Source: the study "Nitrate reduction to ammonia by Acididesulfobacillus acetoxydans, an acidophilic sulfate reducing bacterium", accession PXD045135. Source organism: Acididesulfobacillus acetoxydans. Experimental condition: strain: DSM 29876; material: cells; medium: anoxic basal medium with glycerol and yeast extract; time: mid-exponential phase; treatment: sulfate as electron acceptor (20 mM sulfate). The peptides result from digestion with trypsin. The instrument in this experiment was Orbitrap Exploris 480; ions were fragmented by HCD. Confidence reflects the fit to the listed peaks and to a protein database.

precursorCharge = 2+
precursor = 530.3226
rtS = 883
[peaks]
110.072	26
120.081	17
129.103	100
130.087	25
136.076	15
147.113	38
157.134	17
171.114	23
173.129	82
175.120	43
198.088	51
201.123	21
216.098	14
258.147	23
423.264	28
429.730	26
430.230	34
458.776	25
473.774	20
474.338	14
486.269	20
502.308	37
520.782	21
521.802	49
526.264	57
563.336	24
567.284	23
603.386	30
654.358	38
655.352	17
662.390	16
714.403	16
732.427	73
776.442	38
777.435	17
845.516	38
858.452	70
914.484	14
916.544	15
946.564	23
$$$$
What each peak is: 563.336 = y4, 662.390 = y5 +V, 776.442 = y6 +N, 946.564 = y8 +GL, 473.774 = y8^2+, 171.114 = b2 +IG, 521.802 = p-NH3^2+, 136.076 = imm(Y)
Candidate: IGLNVYRKP, probability 99%
Mods: none; Monoisotopic mass: 1058.6237 Da; Precursor error: +6.6 ppm; Backbone bonds with an ion: 5 of 8; Measured neutral mass: 1058.631 Da; Stretches of unproven order: Y6-P9